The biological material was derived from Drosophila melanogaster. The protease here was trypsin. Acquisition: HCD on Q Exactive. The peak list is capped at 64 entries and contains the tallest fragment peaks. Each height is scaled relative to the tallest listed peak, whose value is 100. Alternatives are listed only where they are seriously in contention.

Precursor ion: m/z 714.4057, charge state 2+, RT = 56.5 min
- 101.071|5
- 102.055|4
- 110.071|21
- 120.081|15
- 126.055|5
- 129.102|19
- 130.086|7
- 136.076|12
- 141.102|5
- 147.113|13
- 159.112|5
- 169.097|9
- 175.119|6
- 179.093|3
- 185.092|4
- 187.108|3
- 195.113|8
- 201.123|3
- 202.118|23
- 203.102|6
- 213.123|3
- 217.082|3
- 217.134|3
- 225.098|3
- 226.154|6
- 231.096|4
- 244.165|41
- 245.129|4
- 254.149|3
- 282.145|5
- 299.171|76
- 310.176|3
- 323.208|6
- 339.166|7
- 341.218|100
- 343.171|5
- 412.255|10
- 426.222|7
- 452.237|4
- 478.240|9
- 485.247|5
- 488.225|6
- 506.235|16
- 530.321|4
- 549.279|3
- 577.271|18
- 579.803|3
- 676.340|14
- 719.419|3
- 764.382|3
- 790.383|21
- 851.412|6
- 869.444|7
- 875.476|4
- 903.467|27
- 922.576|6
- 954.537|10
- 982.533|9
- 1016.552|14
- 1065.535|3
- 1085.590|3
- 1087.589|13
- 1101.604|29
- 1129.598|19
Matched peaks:
y3	341.218
y2	244.165
b9	903.467
b8	790.383
immonium H	110.071
y1-H2O	129.102
b6	577.271
b5	506.235
b10	1016.552
b7	676.340
b11	1087.589
y1	147.113
y4	412.255
AP internal	169.097
a5	478.240
PP internal	195.113
y1-NH3	130.086
y2-H2O	226.154
y3-H2O	323.208
b5-H2O	488.225
y9	922.576
VS-CO internal	159.112
immonium Q	101.071
b3	282.145
AP-CO internal	141.102
a9	875.476
b9²⁺	452.237
y10²⁺	530.321
a6	549.279
a3	254.149
VS internal	187.108
SH internal	225.098
Candidate: [Gln->pyro-Glu]-QAVSHAVNLLAPPK
Certainty: 0.99
Modifications: cyclisation to pyroglutamate on the N-terminus | Chemical formula: C65H106N18O18 | Explained intensity: 59% | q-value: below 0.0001 | Neutral mass: 1426.797 Da | Order taken from the database: Q1-V3